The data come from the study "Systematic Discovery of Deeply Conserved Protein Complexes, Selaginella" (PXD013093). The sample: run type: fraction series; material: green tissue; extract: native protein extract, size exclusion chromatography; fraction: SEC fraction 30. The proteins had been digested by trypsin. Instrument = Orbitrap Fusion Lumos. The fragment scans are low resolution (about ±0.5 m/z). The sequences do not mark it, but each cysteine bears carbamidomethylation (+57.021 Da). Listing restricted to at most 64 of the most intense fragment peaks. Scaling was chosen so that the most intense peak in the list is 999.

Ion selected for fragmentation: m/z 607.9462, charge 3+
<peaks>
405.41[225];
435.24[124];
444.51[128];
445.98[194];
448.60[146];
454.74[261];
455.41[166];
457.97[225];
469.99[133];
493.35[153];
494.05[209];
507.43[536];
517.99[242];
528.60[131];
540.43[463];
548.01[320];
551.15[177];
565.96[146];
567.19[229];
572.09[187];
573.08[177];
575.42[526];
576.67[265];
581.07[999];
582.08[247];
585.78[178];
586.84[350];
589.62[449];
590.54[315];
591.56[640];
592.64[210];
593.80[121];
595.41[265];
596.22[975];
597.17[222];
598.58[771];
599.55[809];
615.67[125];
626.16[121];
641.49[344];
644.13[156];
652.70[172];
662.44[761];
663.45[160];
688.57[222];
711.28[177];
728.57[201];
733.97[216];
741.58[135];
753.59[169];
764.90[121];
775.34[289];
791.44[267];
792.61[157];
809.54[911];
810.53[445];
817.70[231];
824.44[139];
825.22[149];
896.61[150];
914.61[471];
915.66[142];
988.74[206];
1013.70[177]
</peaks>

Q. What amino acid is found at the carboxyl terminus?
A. The residue is arginine (R).

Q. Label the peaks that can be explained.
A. 575.42: y5 | 662.44: y6 +S | 809.54: y7 +M[+15.9949] | 548.01: y9 2+ +WV | 591.56: y10 2+ +S | 641.49: b6 | 728.57: b7 +S | 914.61: b8 +W | 457.97: b8 2+ | 1013.70: b9 +V | 507.43: b9 2+ | 581.07: b10 2+ +M[+15.9949] | 824.44: b15 2+ | 791.44: y7-H2O | 663.45: y6 isotope | 792.61: y7-H2O isotope | 810.53: y7 isotope | 915.66: b8 isotope

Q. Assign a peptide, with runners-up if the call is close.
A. EHAFGVSWVM[+15.9949]SGDEVR - secure

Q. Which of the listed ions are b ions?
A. b6, b7, b8, b9, b10 and b15.

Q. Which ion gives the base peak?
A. The ion at m/z 581.07 is b10 2+, corresponding to the first 10 residues (EHAFGVSWVM), charge 2+.

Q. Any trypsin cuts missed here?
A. It has none.